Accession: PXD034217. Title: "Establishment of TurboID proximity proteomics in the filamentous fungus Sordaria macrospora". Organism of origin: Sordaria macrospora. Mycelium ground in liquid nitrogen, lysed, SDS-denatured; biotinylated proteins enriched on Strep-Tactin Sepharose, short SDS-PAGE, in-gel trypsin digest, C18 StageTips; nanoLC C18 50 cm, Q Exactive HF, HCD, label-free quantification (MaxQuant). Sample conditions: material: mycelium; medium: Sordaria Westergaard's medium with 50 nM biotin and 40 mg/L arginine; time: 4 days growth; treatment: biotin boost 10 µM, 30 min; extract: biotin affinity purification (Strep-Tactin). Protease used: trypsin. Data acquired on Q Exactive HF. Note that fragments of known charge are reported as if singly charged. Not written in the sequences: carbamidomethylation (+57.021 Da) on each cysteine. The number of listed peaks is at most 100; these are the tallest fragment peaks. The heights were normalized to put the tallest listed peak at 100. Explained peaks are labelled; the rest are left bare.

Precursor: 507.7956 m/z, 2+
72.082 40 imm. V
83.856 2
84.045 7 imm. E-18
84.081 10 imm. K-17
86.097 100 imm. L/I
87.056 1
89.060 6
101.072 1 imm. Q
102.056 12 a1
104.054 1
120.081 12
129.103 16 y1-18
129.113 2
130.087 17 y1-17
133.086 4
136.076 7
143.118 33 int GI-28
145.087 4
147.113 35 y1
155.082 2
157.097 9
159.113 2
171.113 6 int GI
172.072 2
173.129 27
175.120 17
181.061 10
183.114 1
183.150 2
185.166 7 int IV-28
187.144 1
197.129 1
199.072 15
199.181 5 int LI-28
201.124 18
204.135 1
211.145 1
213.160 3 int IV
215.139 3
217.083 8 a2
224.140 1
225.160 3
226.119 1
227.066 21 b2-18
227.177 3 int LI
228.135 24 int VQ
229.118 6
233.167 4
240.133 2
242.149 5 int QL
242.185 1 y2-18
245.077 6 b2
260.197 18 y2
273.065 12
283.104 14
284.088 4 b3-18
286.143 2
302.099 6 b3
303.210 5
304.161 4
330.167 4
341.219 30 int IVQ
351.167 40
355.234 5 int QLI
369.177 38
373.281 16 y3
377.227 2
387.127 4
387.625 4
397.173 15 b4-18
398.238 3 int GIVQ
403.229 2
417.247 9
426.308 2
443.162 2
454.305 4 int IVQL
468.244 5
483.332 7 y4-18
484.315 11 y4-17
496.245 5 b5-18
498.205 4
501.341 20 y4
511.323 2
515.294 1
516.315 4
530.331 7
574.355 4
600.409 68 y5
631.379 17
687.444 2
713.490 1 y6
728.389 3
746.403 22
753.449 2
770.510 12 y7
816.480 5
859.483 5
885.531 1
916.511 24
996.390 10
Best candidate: EDGIVQLIK
Chance of being right: 99%
Alternatives: none
Chemical formula: C45H79N11O15
Theoretical neutral mass: 1013.5757 Da
Error: +0.9 ppm
Explained intensity: 58%
Bond coverage: 7 of 8
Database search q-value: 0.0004
Protein: Biotin carboxylase (SMACR_09567, A0A8S8ZG96)
Protein's organism: Sordaria macrospora
Observed mass: 1013.577 Da
Termini: one end was not made by the enzyme